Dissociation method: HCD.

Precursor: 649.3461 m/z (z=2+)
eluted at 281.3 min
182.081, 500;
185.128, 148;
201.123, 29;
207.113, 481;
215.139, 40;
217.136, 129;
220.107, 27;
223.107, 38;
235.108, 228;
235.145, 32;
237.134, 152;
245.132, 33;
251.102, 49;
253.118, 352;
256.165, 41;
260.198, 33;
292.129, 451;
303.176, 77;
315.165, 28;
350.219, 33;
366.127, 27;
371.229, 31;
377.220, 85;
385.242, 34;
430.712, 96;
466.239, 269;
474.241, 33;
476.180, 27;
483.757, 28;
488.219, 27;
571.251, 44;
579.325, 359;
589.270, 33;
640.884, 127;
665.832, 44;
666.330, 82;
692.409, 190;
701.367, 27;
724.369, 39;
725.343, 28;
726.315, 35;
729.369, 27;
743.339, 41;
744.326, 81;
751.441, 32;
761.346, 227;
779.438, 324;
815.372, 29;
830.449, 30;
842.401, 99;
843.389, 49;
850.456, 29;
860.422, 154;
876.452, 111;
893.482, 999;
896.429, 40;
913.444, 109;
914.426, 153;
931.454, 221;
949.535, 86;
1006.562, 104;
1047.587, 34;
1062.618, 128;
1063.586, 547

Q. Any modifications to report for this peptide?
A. Modifications to report: none.

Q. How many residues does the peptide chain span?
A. Number of residues: 11.

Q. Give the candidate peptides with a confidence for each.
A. SFGINSILYQR, confident, 99%

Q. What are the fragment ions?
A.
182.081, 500 [unknown];
185.128, 148 [unknown];
201.123, 29 [int SI];
207.113, 481 [a2];
215.139, 40 [unknown];
217.136, 129 [unknown];
220.107, 27 [unknown];
223.107, 38 [unknown];
235.108, 228 [b2];
235.145, 32 [unknown];
237.134, 152 [unknown];
245.132, 33 [unknown];
251.102, 49 [unknown];
253.118, 352 [unknown];
256.165, 41 [unknown];
260.198, 33 [unknown];
292.129, 451 [b3];
303.176, 77 [y2];
315.165, 28 [int INS];
350.219, 33 [unknown];
366.127, 27 [unknown];
371.229, 31 [unknown];
377.220, 85 [unknown];
385.242, 34 [unknown];
430.712, 96 [unknown];
466.239, 269 [y3];
474.241, 33 [unknown];
476.180, 27 [unknown];
483.757, 28 [unknown];
488.219, 27 [unknown];
571.251, 44 [unknown];
579.325, 359 [y4];
589.270, 33 [unknown];
640.884, 127 [unknown];
665.832, 44 [unknown];
666.330, 82 [unknown];
692.409, 190 [y5];
701.367, 27 [b7-H2O];
724.369, 39 [unknown];
725.343, 28 [unknown];
726.315, 35 [unknown];
729.369, 27 [unknown];
743.339, 41 [unknown];
744.326, 81 [unknown];
751.441, 32 [unknown];
761.346, 227 [unknown];
779.438, 324 [y6];
815.372, 29 [unknown];
830.449, 30 [unknown];
842.401, 99 [unknown];
843.389, 49 [unknown];
850.456, 29 [unknown];
860.422, 154 [unknown];
876.452, 111 [y7-NH3];
893.482, 999 [y7];
896.429, 40 [unknown];
913.444, 109 [unknown];
914.426, 153 [unknown];
931.454, 221 [unknown];
949.535, 86 [unknown];
1006.562, 104 [y8];
1047.587, 34 [unknown];
1062.618, 128 [unknown];
1063.586, 547 [y9]

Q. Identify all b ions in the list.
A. b2 and b3.